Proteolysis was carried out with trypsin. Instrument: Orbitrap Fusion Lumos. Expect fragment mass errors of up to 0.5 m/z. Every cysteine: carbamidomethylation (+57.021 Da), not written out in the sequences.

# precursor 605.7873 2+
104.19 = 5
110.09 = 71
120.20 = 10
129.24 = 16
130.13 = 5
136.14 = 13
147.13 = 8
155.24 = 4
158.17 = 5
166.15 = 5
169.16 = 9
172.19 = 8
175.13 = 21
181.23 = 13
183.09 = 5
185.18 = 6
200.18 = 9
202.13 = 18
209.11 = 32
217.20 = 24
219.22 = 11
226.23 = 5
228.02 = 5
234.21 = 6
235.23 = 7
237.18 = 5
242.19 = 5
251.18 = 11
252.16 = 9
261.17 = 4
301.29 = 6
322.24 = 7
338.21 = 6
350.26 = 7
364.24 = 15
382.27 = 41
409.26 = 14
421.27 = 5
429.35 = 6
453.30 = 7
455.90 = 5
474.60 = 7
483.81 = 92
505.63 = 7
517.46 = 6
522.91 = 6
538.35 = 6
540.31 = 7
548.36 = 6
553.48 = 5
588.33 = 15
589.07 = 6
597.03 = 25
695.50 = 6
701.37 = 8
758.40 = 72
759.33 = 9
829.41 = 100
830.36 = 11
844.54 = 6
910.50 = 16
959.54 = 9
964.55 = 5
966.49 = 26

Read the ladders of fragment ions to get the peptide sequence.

A precursor at m/z 605.7873 with charge 2+ means a neutral mass of 1209.560 Da.

y-ion ladder, read starting at the C-terminus, from H2O plus a proton (19.018):
y1 175.13: +156.11 = R
y2 338.21: +163.08 = Y
y3 409.26: +71.05 = A
y4 538.35: +129.09 = E
y5 701.37: +163.02 = Y
y6 758.40: +57.03 = G
y7 829.41: +71.01 = A
y8 966.49: +137.08 = H
From the final y ion to the whole peptide (MH+): 244.08 = maybe D + E, or F + P, or L/I + M, or M(+15.99) + P; order not shown

Here is the b series, read from the N-terminus and starting from a proton (1.007):
b ion 382.27: +381.26 = a gap, not read here
b ion 453.30: +71.03 = A

These steps get as far as <gap 244.08>HAGYEAYR, leaving the gaps open.

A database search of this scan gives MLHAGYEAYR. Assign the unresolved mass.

- ML: calculated 244.125, observed 244.08
Total: 1209.560 Da calculated, 1209.560 Da from the precursor.

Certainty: 99%
Peak identities:
m/z 175.13: y(1)
m/z 338.21: y(2)
m/z 409.26: y(3)
m/z 538.35: y(4)
m/z 701.37: y(5)
m/z 758.40: y(6)
m/z 829.41: y(7)
m/z 966.49: y(8)
m/z 483.81: y(8)²⁺
m/z 540.31: y(9)²⁺
m/z 382.27: b(3)
m/z 453.30: b(4)
m/z 158.17: y(1)-NH3
m/z 364.24: b(3)-H2O
m/z 217.20: a(2)
m/z 597.03: p-H2O²⁺
m/z 110.09: imm. H
m/z 136.14: imm. Y
m/z 759.33: y(6) iso1
m/z 830.36: y(7) iso1